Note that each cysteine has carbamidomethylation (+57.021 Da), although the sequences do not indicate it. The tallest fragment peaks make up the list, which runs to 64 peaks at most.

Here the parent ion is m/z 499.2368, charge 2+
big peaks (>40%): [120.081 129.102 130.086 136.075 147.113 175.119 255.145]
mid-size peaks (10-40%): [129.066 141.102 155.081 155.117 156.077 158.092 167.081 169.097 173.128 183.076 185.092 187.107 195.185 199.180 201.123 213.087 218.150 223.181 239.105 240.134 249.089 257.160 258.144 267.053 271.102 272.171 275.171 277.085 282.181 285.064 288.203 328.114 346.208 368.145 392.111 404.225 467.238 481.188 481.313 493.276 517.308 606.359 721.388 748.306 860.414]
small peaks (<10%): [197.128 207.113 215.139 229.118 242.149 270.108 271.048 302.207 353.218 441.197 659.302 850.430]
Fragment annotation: imm(F) = 120.081, y1-H2O = 129.102, y1-NH3 = 130.086, y1 = 147.113, b2-CH4SO = 213.087, a2 = 249.089, y2-H2O = 257.160, y2-NH3 = 258.144, y2 = 275.171, b2 = 277.085, b3-CH4SO = 328.114, y3 = 346.208, b3 = 392.111, b4-CH4SO = 441.197, precursor-CH4SO++ = 467.238, y4 = 493.276, y5 = 606.359, b6-CH4SO = 659.302, y6 = 721.388, y7 = 850.430
Peptide candidates: {"M[+15.9949]EDIFAQK": 0.99}
Mods: oxidation on M1 | Precursor error: +0.4 ppm | Backbone bonds with an ion: 7 of 7 | Measured neutral mass: 996.459 Da | Stretches of unproven order: none

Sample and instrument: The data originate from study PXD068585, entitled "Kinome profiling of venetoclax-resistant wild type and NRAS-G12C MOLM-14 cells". The analysed material came from Homo sapiens. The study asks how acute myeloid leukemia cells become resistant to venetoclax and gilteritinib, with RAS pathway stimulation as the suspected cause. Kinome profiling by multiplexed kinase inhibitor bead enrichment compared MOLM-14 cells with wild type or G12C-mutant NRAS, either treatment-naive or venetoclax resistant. The sample: strain: MOLM-14; material: cells; genotype: NRAS G12C; extract: multiplexed kinase inhibitor bead enrichment. Peptides were produced with trypsin as the protease. These are HCD spectra acquired on Q Exactive HF.